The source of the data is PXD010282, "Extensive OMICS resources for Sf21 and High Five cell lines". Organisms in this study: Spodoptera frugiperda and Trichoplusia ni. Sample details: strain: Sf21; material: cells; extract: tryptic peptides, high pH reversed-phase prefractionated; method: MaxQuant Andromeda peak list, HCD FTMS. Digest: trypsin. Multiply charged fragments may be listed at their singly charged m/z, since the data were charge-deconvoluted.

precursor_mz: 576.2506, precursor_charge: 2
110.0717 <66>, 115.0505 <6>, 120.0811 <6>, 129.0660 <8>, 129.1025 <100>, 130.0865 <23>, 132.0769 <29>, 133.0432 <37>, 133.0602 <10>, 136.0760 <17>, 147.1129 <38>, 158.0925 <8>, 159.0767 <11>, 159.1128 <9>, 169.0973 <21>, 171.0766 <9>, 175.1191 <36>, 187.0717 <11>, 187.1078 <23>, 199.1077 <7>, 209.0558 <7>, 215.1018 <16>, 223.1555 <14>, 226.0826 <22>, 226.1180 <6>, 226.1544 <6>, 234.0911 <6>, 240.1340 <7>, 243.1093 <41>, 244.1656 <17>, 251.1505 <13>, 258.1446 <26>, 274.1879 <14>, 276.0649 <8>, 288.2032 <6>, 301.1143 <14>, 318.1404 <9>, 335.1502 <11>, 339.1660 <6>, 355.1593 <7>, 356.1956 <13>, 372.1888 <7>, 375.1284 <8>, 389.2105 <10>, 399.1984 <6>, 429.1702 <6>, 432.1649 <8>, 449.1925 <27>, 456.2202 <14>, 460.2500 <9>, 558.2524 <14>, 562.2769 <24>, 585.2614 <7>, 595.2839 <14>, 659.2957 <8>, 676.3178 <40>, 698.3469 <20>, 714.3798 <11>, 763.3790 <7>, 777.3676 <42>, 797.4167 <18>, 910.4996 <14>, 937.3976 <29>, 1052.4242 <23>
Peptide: VDC(+57.02)TNLNC(+57.02)R
Confidence: 50%
Other possibilities: VDC(+57.02)TNINC(+57.02)R (prob. 50%)
Neutral mass: 1150.487 Da
Matched peaks, taking the likeliest candidate: 175.1191 -> y(1) | 335.1502 -> y(2) | 449.1925 -> y(3) | 562.2769 -> y(4) | 676.3178 -> y(5) | 777.3676 -> y(6) | 937.3976 -> y(7) | 1052.4242 -> y(8) | 215.1018 -> b(2) | 158.0925 -> y(1)-17 | 432.1649 -> y(3)-17 | 659.2957 -> y(5)-17 | 187.1078 -> a(2) | 133.0432 -> Imm-C(cam)